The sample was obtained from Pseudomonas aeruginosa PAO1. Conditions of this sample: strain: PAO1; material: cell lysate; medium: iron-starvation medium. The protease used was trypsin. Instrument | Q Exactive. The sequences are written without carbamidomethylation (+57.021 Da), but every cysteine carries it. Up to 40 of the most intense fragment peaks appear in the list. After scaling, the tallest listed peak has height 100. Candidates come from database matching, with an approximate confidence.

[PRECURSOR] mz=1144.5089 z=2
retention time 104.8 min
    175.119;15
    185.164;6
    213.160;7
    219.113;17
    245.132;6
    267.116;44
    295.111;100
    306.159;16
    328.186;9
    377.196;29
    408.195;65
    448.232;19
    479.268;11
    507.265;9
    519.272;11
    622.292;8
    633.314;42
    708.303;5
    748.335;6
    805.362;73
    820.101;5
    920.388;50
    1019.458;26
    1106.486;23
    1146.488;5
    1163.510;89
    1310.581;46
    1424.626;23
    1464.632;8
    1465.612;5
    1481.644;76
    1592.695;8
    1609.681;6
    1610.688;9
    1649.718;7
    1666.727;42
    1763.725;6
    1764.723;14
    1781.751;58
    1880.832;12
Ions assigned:
m/z 175.119: y1
m/z 185.164: internal-LV-CO
m/z 213.160: internal-LV
m/z 245.132: internal-ML
m/z 267.116: a2
m/z 295.111: b2
m/z 306.159: y2
m/z 328.186: internal-LVD
m/z 377.196: y3
m/z 408.195: b3
m/z 448.232: y4
m/z 479.268: a4
m/z 507.265: b4
m/z 519.272: y5
m/z 622.292: b5
m/z 633.314: y6
m/z 748.335: y7
m/z 805.362: y8
m/z 920.388: y9
m/z 1019.458: y10
m/z 1106.486: y11
m/z 1146.488: y12-NH3
m/z 1163.510: y12
m/z 1310.581: y13
m/z 1424.626: y14
m/z 1481.644: y15
m/z 1666.727: y17
m/z 1763.725: y18-H2O
m/z 1764.723: y18-NH3
m/z 1781.751: y18
m/z 1880.832: y19
Peptide: YMLVDGQGNFGSVDGDNAAAMR (confidence 0.99)
Cleavages seen: 19 of 21 | Protein: DNA gyrase subunit A (gyrA, P48372) | Protein positions: 100-121 | Order not fixed by the main ion series: Y1-M2, G6-Q7